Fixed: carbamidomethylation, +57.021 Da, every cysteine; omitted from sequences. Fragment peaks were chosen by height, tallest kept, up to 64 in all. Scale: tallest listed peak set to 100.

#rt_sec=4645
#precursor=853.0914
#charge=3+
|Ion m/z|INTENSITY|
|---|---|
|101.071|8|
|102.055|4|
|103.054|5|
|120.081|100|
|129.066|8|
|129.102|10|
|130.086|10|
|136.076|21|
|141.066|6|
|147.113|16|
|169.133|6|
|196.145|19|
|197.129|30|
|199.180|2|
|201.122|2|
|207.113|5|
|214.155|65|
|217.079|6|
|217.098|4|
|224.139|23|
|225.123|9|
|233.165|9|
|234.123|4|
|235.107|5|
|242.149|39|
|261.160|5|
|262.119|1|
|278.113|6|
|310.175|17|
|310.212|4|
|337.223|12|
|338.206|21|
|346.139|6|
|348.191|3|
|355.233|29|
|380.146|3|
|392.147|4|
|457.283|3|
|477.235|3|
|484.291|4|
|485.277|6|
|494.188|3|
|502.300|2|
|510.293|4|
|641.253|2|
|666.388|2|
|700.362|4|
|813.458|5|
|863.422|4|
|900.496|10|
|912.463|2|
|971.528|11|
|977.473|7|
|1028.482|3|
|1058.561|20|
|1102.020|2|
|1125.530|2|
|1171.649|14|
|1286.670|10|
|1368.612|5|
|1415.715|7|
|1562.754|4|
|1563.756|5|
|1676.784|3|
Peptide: QLLFSEYNFEDLSASFRSLYK
Confidence in the match: 99%
Other contenders: nothing close
Theoretical neutral mass: 2556.2537 Da
Precursor mass error: -0.5 ppm
Explained intensity: 84%
Species: Homo sapiens
Peak annotations: [(101.07, "a1"), (102.06, "immonium E"), (120.08, "immonium F"), (129.10, "y1-H2O"), (130.09, "y1-NH3"), (136.08, "immonium Y"), (147.11, "y1"), (201.12, "LS internal"), (207.11, "FS-CO internal"), (214.16, "a2"), (217.08, "SE internal"), (217.10, "FS-H2O internal"), (224.14, "b2-H2O"), (225.12, "b2-NH3"), (233.17, "LF-CO internal"), (234.12, "NF-CO internal"), (235.11, "FS internal"), (242.15, "b2"), (261.16, "LF internal"), (262.12, "NF internal"), (278.11, "YN internal"), (310.18, "y2"), (337.22, "b3-H2O"), (338.21, "b3-NH3"), (348.19, "LFS internal"), (355.23, "b3"), (380.15, "SEY internal"), (392.15, "FED internal"), (477.24, "LFSE internal"), (484.29, "b4-H2O"), (485.28, "b4-NH3"), (494.19, "SEYN internal"), (502.30, "b4"), (510.29, "y4"), (666.39, "y5"), (700.36, "b6-H2O"), (813.46, "y6"), (863.42, "b7-H2O"), (900.50, "y7"), (971.53, "y8"), (977.47, "b8-H2O"), (1028.48, "y17(2+)"), (1058.56, "y9"), (1102.02, "y18(2+)"), (1125.53, "b9-NH3"), (1171.65, "y10"), (1286.67, "y11"), (1368.61, "b11-H2O"), (1415.72, "y12")]

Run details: The specimen is from Homo sapiens. Ni-NTA purification of 6His-SUMO2(T90K) conjugates from HEK293 cell lysates, Lys-C (optionally Glu-C) digestion, anti-diGly-lysine peptide immunoprecipitation, LC-MS/MS on Q Exactive. Conditions of this sample: material: cells; method: Q Exactive LC-MS/MS. Tandem mass spectra were obtained by HCD.